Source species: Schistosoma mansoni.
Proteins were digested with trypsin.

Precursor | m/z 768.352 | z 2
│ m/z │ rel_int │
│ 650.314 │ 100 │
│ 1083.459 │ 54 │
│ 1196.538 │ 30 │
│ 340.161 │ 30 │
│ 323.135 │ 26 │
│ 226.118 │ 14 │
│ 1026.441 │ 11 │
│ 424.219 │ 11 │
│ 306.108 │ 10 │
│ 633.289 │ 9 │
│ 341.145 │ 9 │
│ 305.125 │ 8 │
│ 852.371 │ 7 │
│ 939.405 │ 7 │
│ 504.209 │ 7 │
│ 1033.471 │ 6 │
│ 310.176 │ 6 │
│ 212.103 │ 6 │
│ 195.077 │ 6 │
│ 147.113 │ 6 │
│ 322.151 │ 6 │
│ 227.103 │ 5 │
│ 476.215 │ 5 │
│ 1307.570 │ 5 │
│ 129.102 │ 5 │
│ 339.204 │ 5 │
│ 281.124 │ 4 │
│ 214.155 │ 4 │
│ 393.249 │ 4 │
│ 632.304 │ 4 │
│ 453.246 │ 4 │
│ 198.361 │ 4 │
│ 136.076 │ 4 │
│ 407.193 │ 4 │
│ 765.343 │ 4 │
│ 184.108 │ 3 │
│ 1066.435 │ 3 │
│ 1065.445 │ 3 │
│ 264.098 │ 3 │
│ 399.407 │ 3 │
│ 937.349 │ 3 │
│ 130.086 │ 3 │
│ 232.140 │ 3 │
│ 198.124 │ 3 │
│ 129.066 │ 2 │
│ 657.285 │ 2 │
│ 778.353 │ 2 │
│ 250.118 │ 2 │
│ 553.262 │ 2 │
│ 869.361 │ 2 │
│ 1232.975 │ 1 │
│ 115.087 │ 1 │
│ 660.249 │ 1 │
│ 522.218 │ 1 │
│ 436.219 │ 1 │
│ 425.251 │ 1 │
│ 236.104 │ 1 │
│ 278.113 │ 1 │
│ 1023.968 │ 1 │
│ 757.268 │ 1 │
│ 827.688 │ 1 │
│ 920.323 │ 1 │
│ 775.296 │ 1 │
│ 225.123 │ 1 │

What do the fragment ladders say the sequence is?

Precursor m/z 768.352 at 2+ works out to 1534.689 Da neutral mass.

The y series is read from the C-terminus and starts from water plus a proton (19.018):
y1 147.113: +128.095 = K
y2 310.176: +163.063 = Y
y3 424.219: +114.043 = N
y4 553.262: +129.043 = E
y5 650.314: +97.052 = P
y6 765.343: +115.029 = D
y7 852.371: +87.028 = S
y8 939.405: +87.034 = S
y9 1026.441: +87.036 = S
y10 1083.459: +57.018 = G
y11 1196.538: +113.079 = L/I
Delta mass, final y ion to intact peptide (MH+): 339.16 = a gap of unknown composition

The b series is read from the N-terminus and starts from a proton (1.007):
b2 212.103: +211.096 = maybe N + P; order not shown
b3 340.161: +128.058 = Q
b4 453.246: +113.085 = L/I

These singly charged ions give only part of the sequence: {211.096}QLGSSSDPENYK. Read L as L or I.

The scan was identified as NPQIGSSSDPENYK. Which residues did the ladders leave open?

The gap of 211.096 is NP, calculated 211.096.
The whole peptide comes to 1534.690 Da, against 1534.689 measured.

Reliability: 99%
Labelled peaks:
y1-H2O 129.10
y1-NH3 130.09
Y immonium 136.08
y1 147.11
a2 184.11
b2-NH3 195.08
PQ-CO internal 198.12
b2 212.10
PQ internal 226.12
PE internal 227.10
NY-CO internal 250.12
NY internal 278.11
y2 310.18
b3-H2O 322.15
b3-NH3 323.14
PQI internal 339.20
b3 340.16
PEN internal 341.15
y3-NH3 407.19
y3 424.22
a4 425.25
b4-NH3 436.22
b4 453.25
PENY internal 504.21
y4 553.26
y5-H2O 632.30
y5-NH3 633.29
y5 650.31
y6 765.34
y7 852.37
b9-NH3 869.36
y8 939.41
y9 1026.44
y10-H2O 1065.45
y10-NH3 1066.44
y10 1083.46
y11 1196.54
y12-NH3 1307.57